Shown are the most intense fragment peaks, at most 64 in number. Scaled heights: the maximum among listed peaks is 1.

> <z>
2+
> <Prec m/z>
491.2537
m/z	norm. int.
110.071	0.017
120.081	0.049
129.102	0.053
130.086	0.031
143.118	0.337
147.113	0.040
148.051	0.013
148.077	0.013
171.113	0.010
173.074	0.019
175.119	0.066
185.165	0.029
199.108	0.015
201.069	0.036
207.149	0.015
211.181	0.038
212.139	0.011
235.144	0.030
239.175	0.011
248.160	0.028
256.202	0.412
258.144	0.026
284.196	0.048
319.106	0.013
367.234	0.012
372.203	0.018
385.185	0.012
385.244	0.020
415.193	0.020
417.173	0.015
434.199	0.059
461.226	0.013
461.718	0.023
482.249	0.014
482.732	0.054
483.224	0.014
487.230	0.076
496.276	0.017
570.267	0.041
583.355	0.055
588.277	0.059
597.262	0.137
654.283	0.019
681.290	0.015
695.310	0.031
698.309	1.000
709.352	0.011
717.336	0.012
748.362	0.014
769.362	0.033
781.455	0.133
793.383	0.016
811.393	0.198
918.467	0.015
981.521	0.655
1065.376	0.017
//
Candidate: (+57.02)-LITYGSDR, 85% or another sequence or form, 15%
Mods: carbamidomethylation on the N-terminus; Precursor mass error: +0.1 ppm; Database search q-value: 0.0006; Protein: Propionyl-CoA carboxylase alpha chain, mitochondrial (PCCA, P05165); Residues: 452-459; Measured neutral mass: 980.493 Da; Order not fixed by the main ion series: G5-D7
Marked peaks: 143.118 -> a1 | 171.113 -> b1 | 175.119 -> y1 | 256.202 -> a2 | 284.196 -> b2 | 367.234 -> b3-H2O | 385.244 -> b3 | 417.173 -> y4-NH3 | 434.199 -> y4 | 482.249 -> precursor-H2O^2 | 597.262 -> y5 | 681.290 -> y6-NH3 | 698.309 -> y6 | 793.383 -> y7-H2O | 811.393 -> y7

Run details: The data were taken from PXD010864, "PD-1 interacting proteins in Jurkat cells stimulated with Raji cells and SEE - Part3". Species: Homo sapiens. Sample conditions: strain: Jurkat T cells with Raji B cells; material: cell lysate; extract: Strep-Tactin affinity purification of PD-1 complexes. Proteolytic enzyme: trypsin. Acquisition was done on Orbitrap Fusion Lumos. Processing: isotope clusters collapsed and converted to charge 1; other peaks left as measured.